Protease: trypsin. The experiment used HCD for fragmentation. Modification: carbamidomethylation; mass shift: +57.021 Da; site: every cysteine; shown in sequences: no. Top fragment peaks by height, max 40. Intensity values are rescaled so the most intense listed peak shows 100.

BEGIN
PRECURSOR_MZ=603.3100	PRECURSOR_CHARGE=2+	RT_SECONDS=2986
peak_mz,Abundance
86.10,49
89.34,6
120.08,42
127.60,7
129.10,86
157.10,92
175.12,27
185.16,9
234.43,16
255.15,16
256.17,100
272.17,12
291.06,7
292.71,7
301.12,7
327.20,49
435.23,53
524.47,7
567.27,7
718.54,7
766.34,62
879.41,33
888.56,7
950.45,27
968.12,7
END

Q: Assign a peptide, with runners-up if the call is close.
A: (carb)-IVAISEDYPR, 99%

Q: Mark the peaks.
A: 256.17 b2; 157.10 b1; 129.10 a1; 766.34 y6; 435.23 y3; 86.10 immonium L/I; 327.20 b3; 879.41 y7; 950.45 y8; 175.12 y1; 255.15 y2-NH3; 272.17 y2

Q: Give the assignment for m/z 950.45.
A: m/z 950.45 corresponds to y8, i.e. the last 8 residues (AISEDYPR), charge 1+.

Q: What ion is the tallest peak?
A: m/z: 256.17 | Ion: b2 | Description: the first 2 residues (IV), charge 1+

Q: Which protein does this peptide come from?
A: Desmoglein-2 (DSG2, Q14126), residues 469 to 478.